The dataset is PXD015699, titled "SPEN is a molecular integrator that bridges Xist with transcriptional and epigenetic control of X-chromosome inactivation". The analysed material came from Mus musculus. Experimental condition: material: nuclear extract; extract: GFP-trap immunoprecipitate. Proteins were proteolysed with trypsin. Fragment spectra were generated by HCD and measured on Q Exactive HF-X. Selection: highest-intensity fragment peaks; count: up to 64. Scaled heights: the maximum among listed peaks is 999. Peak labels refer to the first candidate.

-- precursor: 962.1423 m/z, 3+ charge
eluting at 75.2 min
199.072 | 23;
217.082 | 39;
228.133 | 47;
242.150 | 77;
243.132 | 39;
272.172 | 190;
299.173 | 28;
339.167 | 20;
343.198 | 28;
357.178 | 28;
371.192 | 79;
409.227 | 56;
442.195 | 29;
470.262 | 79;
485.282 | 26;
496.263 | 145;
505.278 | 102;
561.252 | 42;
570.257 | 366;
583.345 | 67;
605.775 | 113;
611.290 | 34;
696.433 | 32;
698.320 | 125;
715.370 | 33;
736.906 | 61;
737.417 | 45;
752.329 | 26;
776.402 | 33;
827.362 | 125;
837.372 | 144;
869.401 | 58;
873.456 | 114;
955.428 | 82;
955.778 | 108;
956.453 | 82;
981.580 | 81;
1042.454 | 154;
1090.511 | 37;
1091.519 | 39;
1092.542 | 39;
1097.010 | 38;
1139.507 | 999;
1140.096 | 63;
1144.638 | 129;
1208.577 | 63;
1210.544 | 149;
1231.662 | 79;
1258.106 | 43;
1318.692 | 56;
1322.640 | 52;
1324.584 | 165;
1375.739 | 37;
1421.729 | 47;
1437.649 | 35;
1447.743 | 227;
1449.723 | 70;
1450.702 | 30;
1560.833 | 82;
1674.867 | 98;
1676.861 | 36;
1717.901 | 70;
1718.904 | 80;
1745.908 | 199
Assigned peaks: 272.172 is y2; 409.227 is y3; 496.263 is y4; 611.290 is y5; 698.320 is y6; 827.362 is y7; 955.428 is y8; 1042.454 is y9; 1139.507 is y10; 570.257 is y10^2; 1210.544 is y11; 605.775 is y11^2; 1324.584 is y12; 242.150 is b3; 371.192 is b4; 470.262 is b5; 583.345 is b6; 696.433 is b7; 981.580 is b9; 1144.638 is b10; 1231.662 is b11; 1318.692 is b12; 1447.743 is b13; 1560.833 is b14; 1674.867 is b15; 1745.908 is b16; 873.456 is b16^2; 561.252 is y10-H2O^2; 715.370 is b13-H2O^2; 343.198 is a4; 1717.901 is a16; 199.072 is int(SE-H2O); 217.082 is int(SE); 228.133 is int(LN); 243.132 is int(IE); 299.173 is int(LNA); 339.167 is int(ELN-H2O); 357.178 is int(ELN); 442.195 is int(PSQE); 1718.904 is a16+i
Top candidate: GAIEVLIREYSSELNAPSQESDSHPR - 0.99
PTMs: none
Formula: C122H194N36O45
Calculated monoisotopic mass: 2883.3999 Da
Error: +1.8 ppm
Bonds covered: 21 of 25
Organism: Mus musculus
Neutral mass: 2883.405 Da